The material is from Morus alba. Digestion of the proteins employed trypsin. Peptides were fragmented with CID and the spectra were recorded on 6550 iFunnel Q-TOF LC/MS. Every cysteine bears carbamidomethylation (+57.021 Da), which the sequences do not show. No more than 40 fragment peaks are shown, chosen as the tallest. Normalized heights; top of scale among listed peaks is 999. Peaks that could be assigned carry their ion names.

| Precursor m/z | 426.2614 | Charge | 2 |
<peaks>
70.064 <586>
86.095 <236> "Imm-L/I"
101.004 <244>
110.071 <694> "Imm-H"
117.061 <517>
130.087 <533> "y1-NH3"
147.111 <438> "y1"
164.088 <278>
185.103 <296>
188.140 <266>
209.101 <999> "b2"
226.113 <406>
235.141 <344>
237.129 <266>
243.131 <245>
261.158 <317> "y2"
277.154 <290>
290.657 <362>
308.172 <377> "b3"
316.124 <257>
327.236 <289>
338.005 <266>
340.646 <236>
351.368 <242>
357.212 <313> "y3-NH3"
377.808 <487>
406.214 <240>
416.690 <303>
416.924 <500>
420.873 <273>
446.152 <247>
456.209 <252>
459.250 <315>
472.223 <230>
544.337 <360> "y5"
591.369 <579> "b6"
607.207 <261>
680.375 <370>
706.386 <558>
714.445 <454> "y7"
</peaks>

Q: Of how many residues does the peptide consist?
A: Residues: 8.

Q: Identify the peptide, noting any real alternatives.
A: HAVLGLNK (firm)

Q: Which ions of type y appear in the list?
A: y1, y2, y5 and y7.

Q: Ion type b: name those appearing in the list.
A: b2, b3 and b6.